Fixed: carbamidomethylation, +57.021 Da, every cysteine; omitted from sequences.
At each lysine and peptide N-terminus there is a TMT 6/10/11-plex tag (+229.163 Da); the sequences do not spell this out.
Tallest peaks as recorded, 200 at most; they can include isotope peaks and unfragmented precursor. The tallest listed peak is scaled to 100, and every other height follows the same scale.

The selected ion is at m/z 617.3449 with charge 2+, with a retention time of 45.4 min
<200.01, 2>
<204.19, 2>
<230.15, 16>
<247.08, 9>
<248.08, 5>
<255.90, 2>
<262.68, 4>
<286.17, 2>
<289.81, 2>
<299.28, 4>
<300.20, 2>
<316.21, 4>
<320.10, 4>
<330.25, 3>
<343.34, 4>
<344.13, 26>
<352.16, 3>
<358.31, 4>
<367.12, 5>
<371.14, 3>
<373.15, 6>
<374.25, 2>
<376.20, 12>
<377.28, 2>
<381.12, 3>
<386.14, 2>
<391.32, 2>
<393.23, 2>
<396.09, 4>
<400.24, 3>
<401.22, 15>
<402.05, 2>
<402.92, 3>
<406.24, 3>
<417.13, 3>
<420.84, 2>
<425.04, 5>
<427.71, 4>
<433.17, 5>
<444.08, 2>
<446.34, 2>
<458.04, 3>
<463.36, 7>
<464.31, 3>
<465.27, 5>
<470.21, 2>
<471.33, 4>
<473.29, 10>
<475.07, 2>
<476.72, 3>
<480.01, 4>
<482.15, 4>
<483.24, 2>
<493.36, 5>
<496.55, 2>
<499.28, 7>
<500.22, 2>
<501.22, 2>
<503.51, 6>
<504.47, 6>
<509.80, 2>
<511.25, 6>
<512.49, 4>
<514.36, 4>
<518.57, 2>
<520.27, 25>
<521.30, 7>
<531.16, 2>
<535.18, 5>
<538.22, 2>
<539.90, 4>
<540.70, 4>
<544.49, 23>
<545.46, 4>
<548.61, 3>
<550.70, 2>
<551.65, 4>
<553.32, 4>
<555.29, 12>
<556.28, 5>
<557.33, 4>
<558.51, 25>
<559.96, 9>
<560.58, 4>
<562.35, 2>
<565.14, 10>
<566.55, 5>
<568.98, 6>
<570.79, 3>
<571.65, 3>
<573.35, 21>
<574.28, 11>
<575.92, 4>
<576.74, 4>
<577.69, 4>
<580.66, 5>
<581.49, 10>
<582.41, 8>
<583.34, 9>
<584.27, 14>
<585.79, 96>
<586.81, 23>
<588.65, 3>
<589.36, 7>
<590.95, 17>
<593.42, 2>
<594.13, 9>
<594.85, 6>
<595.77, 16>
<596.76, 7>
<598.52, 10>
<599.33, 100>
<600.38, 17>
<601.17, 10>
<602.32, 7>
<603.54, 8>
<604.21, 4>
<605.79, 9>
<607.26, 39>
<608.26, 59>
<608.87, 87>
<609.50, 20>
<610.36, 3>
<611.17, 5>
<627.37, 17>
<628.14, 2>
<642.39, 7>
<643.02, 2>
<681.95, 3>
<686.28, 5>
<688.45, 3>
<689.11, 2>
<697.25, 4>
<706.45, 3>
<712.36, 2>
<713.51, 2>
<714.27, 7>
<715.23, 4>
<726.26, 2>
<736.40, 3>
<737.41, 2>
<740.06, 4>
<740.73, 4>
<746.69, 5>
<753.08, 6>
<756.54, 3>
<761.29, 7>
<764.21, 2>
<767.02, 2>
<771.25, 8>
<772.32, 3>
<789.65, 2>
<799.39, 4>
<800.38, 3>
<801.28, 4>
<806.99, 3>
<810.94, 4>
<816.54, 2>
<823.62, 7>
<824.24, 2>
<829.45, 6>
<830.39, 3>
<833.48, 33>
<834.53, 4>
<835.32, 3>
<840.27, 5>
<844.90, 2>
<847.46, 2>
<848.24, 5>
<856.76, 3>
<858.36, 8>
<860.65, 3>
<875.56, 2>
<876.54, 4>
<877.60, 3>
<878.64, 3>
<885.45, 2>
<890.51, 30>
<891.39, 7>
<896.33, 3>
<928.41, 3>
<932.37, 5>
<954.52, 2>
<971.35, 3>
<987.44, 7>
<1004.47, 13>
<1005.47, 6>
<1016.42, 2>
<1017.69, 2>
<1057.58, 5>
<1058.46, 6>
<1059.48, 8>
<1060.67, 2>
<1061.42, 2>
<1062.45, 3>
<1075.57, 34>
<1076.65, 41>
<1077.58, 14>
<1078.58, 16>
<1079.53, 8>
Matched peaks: {"376.20": "y1", "463.36": "y2", "520.27": "y3", "607.26": "y4", "736.40": "y5", "833.48": "y6", "890.51": "y7", "344.13": "b1", "401.22": "b2", "627.37": "b4", "714.27": "b5", "771.25": "b6", "858.36": "b7", "316.21": "a1", "608.26": "p-H2O++", "377.28": "y1 isotope", "402.05": "b2 isotope", "464.31": "y2 isotope", "521.30": "y3 isotope", "715.23": "b5 isotope", "772.32": "b6 isotope", "834.53": "y6 isotope", "891.39": "y7 isotope"}
Match: NGPESGSK
Probability correct: 0.99
Next best: n/a
Elemental formula: C46[13C]8H90N12[15N]2O18
Calculated mass: 1232.6767 Da
Precursor mass error: -1.1 ppm
Backbone bonds with an ion: 7 of 7
Protein's organism: Homo sapiens

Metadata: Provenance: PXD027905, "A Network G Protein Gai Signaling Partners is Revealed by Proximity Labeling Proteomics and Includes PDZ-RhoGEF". Taxon: Homo sapiens. The protease used was trypsin. Spectra were acquired by CID fragmentation; the instrument was Orbitrap Fusion. Low-resolution MS/MS; allow 0.5 m/z on fragment masses.